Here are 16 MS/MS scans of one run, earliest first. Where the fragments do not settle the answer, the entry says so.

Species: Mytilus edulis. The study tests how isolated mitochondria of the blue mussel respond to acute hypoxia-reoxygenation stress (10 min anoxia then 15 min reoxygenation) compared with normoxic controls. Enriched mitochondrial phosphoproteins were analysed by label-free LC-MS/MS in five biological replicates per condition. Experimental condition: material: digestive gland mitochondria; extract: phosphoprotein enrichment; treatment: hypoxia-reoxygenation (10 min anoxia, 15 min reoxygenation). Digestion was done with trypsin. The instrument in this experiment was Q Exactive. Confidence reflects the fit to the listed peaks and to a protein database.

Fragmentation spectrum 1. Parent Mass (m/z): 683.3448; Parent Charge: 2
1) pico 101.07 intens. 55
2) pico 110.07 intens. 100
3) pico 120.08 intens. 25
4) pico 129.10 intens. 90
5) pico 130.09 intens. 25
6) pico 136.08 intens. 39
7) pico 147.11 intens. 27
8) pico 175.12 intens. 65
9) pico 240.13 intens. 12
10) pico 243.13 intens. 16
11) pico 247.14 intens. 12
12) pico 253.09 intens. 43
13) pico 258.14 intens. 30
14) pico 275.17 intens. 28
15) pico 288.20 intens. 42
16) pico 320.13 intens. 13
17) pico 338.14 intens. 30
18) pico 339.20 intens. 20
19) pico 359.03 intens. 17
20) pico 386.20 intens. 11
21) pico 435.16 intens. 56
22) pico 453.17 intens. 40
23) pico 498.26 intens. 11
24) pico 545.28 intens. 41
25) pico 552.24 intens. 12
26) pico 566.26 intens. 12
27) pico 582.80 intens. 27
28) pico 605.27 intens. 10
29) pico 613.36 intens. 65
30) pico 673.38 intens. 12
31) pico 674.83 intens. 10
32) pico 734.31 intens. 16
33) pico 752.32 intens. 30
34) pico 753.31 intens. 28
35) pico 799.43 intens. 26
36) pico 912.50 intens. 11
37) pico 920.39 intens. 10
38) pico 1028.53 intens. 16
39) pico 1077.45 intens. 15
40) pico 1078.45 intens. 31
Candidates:
* EAHDIGEPLQQK with an M+1 precursor (confidence 99%)
Theoretical neutral mass: 1363.6732 Da
Peak identities: 110.07 [immonium H], 129.10 [y1-H2O+], 613.36 [y5+], 435.16 [b4-H2O+], 101.07 [immonium Q], 253.09 [internal HD], 453.17 [b4+], 752.32 [b7+], 258.14 [y2-NH3+], 338.14 [b3+], 275.17 [y2+], 582.80 [y10++], 147.11 [y1+], 799.43 [y7+], 130.09 [y1-NH3+], 734.31 [b7-H2O+], 320.13 [b3-H2O+], 566.26 [b5+], 912.50 [y8+], 386.20 [y3-NH3+], 605.27 [b6-H2O+]

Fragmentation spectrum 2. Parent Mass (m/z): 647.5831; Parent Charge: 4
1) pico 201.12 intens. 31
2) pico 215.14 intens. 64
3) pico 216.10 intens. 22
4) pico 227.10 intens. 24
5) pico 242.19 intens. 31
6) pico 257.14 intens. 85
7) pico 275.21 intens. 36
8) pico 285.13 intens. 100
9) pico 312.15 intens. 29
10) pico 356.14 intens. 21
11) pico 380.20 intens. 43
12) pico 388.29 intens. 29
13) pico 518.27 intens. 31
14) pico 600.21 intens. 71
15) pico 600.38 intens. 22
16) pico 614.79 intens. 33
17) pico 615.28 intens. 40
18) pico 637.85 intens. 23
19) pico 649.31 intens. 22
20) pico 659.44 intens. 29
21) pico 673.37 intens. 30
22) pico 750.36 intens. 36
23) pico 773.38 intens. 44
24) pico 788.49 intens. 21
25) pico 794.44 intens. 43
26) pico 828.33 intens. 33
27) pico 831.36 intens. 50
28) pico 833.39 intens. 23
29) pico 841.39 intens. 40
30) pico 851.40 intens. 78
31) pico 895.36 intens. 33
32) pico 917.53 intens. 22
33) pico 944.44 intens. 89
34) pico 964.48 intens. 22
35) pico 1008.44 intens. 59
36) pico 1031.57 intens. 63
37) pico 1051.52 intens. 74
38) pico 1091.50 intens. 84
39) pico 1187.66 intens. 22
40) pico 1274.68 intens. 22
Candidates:
* LKPEEEDLDTAASGVNEESAIIKK with an M+1 precursor (confidence 90%)
Theoretical neutral mass: 2585.3072 Da
Peak identities: 1091.50 [b21-NH3++], 600.21 [internal PEEED], 1031.57 [y9+], 841.39 [b7+], 275.21 [y2+], 242.19 [b2+], 673.37 [y13++], 659.44 [y6+], 388.29 [y3+], 637.85 [y12++], 917.53 [y8+], 1274.68 [y12+], 216.10 [internal ASG], 1187.66 [y11+], 356.14 [internal PEE], 788.49 [y7+]

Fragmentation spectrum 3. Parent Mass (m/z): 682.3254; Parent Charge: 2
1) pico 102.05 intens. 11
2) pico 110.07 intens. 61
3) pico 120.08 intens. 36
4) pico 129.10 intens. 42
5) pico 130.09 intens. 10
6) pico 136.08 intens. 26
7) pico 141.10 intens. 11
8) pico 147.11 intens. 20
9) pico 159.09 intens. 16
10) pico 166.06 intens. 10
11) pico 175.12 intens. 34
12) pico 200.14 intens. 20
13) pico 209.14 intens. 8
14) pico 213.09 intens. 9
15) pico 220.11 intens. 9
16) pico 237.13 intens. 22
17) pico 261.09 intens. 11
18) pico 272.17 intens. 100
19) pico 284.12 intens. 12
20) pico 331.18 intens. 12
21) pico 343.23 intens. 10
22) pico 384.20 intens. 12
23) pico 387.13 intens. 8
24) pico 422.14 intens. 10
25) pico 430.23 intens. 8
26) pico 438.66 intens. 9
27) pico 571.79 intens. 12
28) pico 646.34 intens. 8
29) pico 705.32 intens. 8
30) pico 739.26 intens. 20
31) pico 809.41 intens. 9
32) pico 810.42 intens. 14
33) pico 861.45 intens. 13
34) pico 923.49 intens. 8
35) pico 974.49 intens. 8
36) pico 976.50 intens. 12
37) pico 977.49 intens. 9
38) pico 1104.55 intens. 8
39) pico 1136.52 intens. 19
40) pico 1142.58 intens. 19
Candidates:
* NLC(+57.02)GTLNELC(+71.04)R (confidence 35%)
Peak identities: 175.12 [y1+], 200.14 [a2+], 1136.52 [y9+], 976.50 [y8+], 102.05 [immonium E], 705.32 [y5+]

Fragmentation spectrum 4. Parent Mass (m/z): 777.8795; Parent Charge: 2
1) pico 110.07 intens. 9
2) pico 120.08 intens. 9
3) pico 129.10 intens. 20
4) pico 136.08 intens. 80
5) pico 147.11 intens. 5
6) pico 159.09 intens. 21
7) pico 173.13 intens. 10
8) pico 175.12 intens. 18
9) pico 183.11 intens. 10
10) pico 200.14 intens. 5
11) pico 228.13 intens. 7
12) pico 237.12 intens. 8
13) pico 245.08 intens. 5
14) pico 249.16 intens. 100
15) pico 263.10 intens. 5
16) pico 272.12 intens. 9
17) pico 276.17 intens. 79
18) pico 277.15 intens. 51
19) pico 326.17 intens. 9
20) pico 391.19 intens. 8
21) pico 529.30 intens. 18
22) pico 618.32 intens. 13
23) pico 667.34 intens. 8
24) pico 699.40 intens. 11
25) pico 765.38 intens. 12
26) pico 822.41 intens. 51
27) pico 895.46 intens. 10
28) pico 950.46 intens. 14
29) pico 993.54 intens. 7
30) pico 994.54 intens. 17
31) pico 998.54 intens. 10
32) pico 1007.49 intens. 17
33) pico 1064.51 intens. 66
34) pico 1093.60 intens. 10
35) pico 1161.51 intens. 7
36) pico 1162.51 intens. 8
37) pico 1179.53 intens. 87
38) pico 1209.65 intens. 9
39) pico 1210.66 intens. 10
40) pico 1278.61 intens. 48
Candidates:
* YLVDGGQGFNID(+14.02)SR (confidence 55%)
* YLVDGGQGFNIDSR(+14.02) (confidence 20%)
The doubt is over which residue is modified.
Peak identities (first sequence): 249.16 [a2+], 1179.53 [y11+], 136.08 [immonium Y], 1064.51 [y10+], 277.15 [b2+], 822.41 [y7+], 1278.61 [y12+], 175.12 [y1+], 1007.49 [y9+], 950.46 [y8+], 618.32 [y5+], 765.38 [y6+], 120.08 [immonium F], 272.12 [internal VDG], 1162.51 [y11-NH3+], 391.19 [y3+], 228.13 [internal NI], 1161.51 [y11-H2O+], 200.14 [internal NI-CO]

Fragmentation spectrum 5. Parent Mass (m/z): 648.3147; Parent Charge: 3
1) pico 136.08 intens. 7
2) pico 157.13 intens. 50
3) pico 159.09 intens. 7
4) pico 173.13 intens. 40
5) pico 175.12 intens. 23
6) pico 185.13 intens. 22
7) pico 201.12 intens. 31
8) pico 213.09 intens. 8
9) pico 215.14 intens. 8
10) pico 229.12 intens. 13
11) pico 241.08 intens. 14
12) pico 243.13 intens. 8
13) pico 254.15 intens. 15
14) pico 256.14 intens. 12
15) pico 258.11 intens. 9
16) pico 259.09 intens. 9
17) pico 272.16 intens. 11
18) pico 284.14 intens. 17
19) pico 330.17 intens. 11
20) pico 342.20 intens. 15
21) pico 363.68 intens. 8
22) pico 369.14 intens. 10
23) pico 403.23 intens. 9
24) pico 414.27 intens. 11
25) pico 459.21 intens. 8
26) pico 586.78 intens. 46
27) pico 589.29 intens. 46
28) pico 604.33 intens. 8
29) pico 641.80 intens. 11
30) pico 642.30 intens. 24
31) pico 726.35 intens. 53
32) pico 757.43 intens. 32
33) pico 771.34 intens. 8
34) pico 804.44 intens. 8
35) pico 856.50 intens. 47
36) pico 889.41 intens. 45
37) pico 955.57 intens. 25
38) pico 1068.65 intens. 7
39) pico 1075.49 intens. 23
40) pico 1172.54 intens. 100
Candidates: unassigned

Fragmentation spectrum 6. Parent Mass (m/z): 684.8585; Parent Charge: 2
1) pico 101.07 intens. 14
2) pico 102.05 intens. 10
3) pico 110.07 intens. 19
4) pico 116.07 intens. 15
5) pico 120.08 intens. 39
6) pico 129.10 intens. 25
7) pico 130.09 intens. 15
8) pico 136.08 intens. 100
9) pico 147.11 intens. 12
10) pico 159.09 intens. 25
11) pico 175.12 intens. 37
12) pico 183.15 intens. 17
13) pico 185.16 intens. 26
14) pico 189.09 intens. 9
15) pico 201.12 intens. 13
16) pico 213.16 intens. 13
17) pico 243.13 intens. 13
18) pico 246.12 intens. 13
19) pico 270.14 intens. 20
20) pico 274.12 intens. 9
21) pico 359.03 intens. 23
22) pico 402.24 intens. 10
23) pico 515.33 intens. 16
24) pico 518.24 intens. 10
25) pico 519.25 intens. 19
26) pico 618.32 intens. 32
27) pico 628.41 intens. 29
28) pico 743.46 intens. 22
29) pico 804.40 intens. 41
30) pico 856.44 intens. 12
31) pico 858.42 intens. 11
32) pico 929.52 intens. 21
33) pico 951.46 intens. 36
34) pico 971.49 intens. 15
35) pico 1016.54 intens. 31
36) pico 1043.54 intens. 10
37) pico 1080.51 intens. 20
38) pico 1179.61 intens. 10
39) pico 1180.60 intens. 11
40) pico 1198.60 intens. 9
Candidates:
* STYSWDIIVQR with an M+1 precursor (confidence 90%)
Theoretical neutral mass: 1366.6881 Da
Peak identities: 136.08 [immonium Y], 175.12 [y1+], 1016.54 [y8+], 628.41 [y5+], 159.09 [immonium W], 929.52 [y7+], 515.33 [y4+], 101.07 [immonium Q], 1180.60 [y9+ isotope], 402.24 [y3+], 1179.61 [y9+], 189.09 [b2+]

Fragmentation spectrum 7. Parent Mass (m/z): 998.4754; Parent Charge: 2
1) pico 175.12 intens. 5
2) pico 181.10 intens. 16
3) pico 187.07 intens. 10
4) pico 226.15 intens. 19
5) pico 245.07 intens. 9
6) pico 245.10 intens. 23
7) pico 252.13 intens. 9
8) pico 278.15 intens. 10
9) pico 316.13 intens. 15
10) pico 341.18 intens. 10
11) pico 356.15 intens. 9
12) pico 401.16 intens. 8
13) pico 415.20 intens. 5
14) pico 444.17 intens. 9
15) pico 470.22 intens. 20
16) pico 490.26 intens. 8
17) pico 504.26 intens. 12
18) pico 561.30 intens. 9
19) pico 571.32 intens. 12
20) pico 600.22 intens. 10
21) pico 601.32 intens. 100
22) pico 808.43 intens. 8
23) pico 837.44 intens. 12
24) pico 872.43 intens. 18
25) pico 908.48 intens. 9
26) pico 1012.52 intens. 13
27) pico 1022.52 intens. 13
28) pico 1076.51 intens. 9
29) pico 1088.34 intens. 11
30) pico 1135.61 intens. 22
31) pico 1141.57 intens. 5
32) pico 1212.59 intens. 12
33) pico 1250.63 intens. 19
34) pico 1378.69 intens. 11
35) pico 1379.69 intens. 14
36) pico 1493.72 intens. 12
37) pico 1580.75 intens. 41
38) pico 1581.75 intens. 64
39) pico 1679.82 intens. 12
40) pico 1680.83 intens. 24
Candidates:
* M(+15.99)PAVSDQDLNAYLAEVSR with an M+1 precursor (confidence 98%)
Theoretical neutral mass: 1993.9415 Da
Peak identities: 1581.75 [y14+ isotope], 1580.75 [y14+], 1680.83 [y15+ isotope], 245.10 [b2+], 1135.61 [y10+], 470.22 [internal PAVSD], 1250.63 [y11+], 181.10 [b2-CH4SO+], 316.13 [b3+], 1379.69 [y12+ isotope], 1022.52 [y9+], 1679.82 [y15+], 837.44 [y7+], 1493.72 [y13+], 1378.69 [y12+], 561.30 [y5+], 252.13 [b3-CH4SO+], 908.48 [y8+], 490.26 [y4+], 175.12 [y1+], 415.20 [b4+]

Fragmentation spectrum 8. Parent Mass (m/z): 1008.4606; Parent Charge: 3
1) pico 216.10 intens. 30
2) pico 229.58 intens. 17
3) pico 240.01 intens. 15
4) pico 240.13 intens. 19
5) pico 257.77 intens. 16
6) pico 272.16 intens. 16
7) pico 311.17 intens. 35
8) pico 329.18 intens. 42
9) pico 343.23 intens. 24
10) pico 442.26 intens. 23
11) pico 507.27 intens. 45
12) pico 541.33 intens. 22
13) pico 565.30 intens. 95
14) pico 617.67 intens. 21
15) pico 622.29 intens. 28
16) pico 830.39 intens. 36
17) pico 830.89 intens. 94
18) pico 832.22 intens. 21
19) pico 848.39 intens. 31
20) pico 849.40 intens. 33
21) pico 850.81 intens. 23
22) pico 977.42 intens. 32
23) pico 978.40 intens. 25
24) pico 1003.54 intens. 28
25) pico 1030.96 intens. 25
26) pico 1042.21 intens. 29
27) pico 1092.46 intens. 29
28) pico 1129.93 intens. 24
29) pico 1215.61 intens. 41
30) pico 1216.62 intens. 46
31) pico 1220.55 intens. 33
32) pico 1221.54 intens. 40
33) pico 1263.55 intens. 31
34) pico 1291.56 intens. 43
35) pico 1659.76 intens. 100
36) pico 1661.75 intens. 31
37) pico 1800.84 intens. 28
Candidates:
* NTLIGTDTFGN(+0.98)NDPWGVKDEPEDFQGR (confidence 50%)
* NTLIGTDTFGNN(+0.98)DPWGVKDEPEDFQGR (confidence 40%)
Peak identities (first sequence): 1659.76 [y14+], 507.27 [y4+], 1291.56 [y23++], 329.18 [b3+], 830.39 [y14++], 311.17 [b3-H2O+], 1220.55 [y10+], 977.42 [y8+], 848.39 [y7+], 216.10 [b2+], 1092.46 [y9+], 622.29 [y5+], 1030.96 [y18++], 442.26 [b4+], 272.16 [internal IGT]

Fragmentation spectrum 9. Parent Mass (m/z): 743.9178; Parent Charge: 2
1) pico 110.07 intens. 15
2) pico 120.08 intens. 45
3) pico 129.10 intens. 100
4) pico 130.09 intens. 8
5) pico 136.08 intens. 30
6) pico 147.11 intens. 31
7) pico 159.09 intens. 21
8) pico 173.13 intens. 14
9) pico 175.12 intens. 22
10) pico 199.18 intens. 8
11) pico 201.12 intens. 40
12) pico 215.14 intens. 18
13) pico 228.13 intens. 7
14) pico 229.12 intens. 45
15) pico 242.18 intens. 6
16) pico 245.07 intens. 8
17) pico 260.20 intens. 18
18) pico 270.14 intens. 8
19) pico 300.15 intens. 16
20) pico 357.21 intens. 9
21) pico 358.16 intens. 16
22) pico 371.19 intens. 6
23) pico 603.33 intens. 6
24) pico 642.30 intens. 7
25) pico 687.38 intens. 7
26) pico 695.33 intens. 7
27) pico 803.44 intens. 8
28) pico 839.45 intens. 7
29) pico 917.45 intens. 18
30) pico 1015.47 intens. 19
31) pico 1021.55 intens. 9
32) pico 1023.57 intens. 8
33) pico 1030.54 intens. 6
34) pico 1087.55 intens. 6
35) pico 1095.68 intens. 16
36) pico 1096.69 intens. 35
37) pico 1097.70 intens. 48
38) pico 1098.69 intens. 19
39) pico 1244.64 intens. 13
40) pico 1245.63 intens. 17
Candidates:
* IKDVIDQAIDDLK with an M+1 precursor (confidence 99%)
Theoretical neutral mass: 1484.8086 Da
Peak identities: 129.10 [y1-H2O+], 147.11 [y1+], 917.45 [y8+], 260.20 [y2+], 1244.64 [y11+], 357.21 [b3+], 130.09 [y1-NH3+], 1030.54 [y9+], 242.18 [b2+], 603.33 [y5+]

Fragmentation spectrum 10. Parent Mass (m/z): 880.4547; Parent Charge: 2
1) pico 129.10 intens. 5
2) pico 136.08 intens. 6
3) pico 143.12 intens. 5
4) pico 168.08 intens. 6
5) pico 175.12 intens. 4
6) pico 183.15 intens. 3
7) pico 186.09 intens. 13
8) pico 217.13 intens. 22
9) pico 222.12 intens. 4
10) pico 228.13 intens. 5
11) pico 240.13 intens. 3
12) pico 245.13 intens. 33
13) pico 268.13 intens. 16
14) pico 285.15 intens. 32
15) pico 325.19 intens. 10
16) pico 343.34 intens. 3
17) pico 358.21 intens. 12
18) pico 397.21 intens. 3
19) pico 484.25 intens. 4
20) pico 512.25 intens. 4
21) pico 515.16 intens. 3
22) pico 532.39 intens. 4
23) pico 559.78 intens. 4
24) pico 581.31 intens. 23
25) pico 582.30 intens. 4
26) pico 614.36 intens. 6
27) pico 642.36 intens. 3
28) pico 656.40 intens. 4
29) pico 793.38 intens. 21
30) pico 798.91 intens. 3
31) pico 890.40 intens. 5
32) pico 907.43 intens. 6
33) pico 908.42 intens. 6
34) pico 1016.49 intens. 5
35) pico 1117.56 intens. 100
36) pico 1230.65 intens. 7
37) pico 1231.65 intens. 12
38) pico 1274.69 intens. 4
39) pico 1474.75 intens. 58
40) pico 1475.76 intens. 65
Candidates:
* QGVPFLPLNPDFSATR with an M+1 precursor (confidence 60%)
Peak identities: 1117.56 [y10+], 1475.76 [y13+ isotope], 1474.75 [y13+], 245.13 [internal PF], 285.15 [b3+], 581.31 [y5+], 217.13 [internal PF-CO], 793.38 [y7+], 268.13 [b3-NH3+], 186.09 [b2+], 1231.65 [y11+ isotope], 358.21 [internal PFL], 325.19 [internal PLN], 1230.65 [y11+], 614.36 [a6+], 907.43 [y8+], 168.08 [b2-H2O+], 228.13 [internal LN], 890.40 [y8-NH3+], 175.12 [y1+], 512.25 [b5-NH3+], 642.36 [b6+]

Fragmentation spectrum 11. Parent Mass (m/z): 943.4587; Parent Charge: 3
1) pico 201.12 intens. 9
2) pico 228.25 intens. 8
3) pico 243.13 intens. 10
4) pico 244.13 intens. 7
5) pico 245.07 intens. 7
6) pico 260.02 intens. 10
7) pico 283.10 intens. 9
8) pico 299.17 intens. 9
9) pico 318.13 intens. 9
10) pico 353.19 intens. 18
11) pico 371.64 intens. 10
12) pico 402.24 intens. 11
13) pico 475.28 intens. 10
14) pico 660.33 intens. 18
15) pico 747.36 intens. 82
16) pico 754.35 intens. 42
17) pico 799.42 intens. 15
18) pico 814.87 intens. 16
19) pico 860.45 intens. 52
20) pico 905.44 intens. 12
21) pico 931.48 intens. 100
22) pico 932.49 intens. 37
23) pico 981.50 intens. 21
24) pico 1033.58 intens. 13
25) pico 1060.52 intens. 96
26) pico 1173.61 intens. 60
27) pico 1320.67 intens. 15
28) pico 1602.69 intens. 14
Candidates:
* NVKPEHYLYTM(+15.99)DFLEAISEELNR with an M+1 precursor (confidence 90%)
Theoretical neutral mass: 2826.3534 Da
Peak identities: 931.48 [y8+], 1060.52 [y9+], 747.36 [y6+], 1173.61 [y10+], 860.45 [y7+], 754.35 [b12++], 981.50 [b8+], 353.19 [b6++], 660.33 [y5+], 1320.67 [y11+], 402.24 [y3+], 243.13 [internal LE], 201.12 [internal IS]

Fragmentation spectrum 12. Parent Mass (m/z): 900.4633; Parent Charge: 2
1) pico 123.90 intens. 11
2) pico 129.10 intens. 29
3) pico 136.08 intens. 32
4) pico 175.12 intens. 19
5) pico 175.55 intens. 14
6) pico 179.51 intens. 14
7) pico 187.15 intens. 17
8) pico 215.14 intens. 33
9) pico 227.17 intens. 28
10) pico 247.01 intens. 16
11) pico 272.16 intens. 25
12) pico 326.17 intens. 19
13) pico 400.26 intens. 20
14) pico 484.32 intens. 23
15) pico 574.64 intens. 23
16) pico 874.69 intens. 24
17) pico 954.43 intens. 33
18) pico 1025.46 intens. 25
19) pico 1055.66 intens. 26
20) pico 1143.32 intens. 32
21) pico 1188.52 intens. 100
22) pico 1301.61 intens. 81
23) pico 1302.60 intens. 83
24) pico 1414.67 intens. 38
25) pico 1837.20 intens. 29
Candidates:
* TLGLLLYADSESDVFR with an M+1 precursor (confidence 99%)
Theoretical neutral mass: 1797.9149 Da
Peak identities: 1188.52 [y10+], 1301.61 [y11+], 1414.67 [y12+], 215.14 [b2+], 954.43 [y8+], 136.08 [immonium Y], 227.17 [internal LL], 272.16 [b3+], 1025.46 [y9+], 175.12 [y1+], 187.15 [a2+]

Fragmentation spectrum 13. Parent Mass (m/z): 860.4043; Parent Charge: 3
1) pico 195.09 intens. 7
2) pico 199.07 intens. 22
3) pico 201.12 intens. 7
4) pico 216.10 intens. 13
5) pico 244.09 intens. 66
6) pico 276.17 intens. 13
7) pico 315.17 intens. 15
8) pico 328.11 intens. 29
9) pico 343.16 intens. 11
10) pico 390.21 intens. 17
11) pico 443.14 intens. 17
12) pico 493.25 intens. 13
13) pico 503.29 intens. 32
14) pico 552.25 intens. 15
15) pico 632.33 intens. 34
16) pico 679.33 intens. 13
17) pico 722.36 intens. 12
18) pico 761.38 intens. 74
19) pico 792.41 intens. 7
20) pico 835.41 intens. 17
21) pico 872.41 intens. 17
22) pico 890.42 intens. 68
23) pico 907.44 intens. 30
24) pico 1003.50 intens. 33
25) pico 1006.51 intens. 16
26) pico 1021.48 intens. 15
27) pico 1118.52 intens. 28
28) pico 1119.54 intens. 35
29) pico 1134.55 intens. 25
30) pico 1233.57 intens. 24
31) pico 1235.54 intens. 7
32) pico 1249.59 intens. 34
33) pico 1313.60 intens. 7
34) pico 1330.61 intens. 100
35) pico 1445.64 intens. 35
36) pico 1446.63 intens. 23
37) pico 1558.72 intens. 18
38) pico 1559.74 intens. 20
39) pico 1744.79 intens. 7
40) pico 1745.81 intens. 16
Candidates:
* N(+0.98)GAVGQLGHWIDPDDLEEELNTR (confidence 95%)
Theoretical neutral mass: 2578.1936 Da
Peak identities: 1330.61 [y11+], 761.38 [y6+], 890.42 [y7+], 244.09 [b3+], 1445.64 [y12+], 1249.59 [b12+], 632.33 [y5+], 1003.50 [y8+], 503.29 [y4+], 328.11 [internal DPD], 1118.52 [y9+], 1134.55 [b11+], 1233.57 [y10+], 1558.72 [y13+], 835.41 [b9+], 872.41 [y7-H2O+], 443.14 [internal DPDD], 390.21 [y3+], 552.25 [internal HWID], 315.17 [a4+], 1021.48 [b10+], 216.10 [a3+], 276.17 [y2+], 493.25 [y8-H2O++], 343.16 [b4+], 1744.79 [y14+], 195.09 [internal GH]

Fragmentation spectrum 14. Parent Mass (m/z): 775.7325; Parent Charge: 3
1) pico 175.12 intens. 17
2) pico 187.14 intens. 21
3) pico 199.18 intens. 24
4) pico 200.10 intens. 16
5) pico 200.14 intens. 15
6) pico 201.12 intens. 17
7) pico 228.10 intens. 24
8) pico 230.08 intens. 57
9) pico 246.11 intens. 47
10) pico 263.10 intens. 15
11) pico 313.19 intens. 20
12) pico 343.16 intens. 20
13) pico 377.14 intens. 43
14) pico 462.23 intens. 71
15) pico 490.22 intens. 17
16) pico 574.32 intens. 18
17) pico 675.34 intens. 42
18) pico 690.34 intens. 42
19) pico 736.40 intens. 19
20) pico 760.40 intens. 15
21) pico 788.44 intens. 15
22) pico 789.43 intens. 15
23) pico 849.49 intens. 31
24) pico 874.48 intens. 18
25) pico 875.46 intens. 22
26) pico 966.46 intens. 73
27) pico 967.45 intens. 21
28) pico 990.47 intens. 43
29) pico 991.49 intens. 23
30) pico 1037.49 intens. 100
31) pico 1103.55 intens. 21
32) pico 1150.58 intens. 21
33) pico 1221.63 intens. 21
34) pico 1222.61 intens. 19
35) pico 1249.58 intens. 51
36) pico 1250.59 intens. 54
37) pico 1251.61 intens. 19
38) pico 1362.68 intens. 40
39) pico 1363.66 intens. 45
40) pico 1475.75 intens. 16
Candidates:
* KADFEVFEALALDSLNVNNSK with an M+1 precursor (confidence 99%)
Theoretical neutral mass: 2323.1696 Da
Peak identities: 1037.49 [b9+], 966.46 [b8+], 462.23 [b4+], 990.47 [y9+], 675.34 [y6+], 690.34 [b6+], 875.46 [y8+], 1150.58 [b10+], 1103.55 [y10+], 1221.63 [b11+], 200.14 [b2+], 788.44 [y7+]

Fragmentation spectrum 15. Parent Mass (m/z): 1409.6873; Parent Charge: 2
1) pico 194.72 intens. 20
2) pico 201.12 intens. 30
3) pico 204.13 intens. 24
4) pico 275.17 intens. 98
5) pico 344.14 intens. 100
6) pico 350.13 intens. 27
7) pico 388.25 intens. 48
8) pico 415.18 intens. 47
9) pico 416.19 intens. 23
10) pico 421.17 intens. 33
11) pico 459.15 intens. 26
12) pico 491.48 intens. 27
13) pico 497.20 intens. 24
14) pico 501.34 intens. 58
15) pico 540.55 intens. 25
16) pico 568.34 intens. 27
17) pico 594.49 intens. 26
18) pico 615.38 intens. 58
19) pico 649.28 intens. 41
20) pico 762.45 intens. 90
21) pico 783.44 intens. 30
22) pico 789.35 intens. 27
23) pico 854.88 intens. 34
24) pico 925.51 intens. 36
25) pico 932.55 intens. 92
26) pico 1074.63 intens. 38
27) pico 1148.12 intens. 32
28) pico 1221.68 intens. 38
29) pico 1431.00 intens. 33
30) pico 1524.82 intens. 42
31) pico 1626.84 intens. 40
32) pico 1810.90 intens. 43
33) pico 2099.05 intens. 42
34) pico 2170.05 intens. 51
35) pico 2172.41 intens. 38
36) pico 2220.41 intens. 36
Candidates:
* DIDAYAASNSGQ(+0.98)TSSQFAAGLFNLLAGK (confidence 30%)
* DIDAYAASNSGQTSSQFAAGLFNLLAGK with an M+1 precursor (confidence 25%)
* DIDAYAASNSGQTSSQ(+0.98)FAAGLFNLLAGK (confidence 20%)
* DIDAYAASN(+0.98)SGQTSSQFAAGLFNLLAGK (confidence 20%)
Peak identities (first sequence): 344.14 [b3+], 275.17 [y3+], 932.55 [y9+], 762.45 [y7+], 501.34 [y5+], 615.38 [y6+], 2170.05 [y22+], 388.25 [y4+], 415.18 [b4+], 2099.05 [y21+], 649.28 [b6+], 1074.63 [y11+], 1221.68 [y12+], 421.17 [internal DAYA], 201.12 [a2+], 350.13 [internal DAY], 204.13 [y2+]

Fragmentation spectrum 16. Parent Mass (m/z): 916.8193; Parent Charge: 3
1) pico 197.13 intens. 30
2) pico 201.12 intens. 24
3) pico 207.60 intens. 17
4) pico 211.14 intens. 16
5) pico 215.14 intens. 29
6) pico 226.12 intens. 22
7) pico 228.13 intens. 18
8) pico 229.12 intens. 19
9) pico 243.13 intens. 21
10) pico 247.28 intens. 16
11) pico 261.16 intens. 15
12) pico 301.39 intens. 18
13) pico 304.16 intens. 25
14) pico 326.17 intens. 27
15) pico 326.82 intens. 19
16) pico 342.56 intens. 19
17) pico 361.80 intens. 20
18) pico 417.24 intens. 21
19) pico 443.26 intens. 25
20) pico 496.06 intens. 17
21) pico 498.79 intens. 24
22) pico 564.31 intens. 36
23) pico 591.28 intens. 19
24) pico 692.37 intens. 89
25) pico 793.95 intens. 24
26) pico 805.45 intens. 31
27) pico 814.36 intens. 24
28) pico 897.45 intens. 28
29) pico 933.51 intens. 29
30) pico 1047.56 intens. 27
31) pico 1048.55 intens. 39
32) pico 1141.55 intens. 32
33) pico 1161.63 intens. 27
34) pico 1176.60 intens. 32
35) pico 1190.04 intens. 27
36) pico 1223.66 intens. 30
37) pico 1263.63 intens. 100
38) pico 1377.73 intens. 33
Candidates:
* EIEPVESLVNLFISENQIQFIER with an M+2 precursor (confidence 98%)
Theoretical neutral mass: 2745.4225 Da
Peak identities: 1263.63 [y10+], 692.37 [y5+], 564.31 [y4+], 1176.60 [y9+], 805.45 [y6+], 1223.66 [b11+], 197.13 [internal PV], 933.51 [y7+], 215.14 [a2+], 897.45 [b8+], 326.17 [internal EPV], 1047.56 [y8+], 304.16 [y2+], 201.12 [internal SL], 417.24 [y3+], 243.13 [b2+], 229.12 [internal VE], 228.13 [internal NL], 261.16 [internal LF]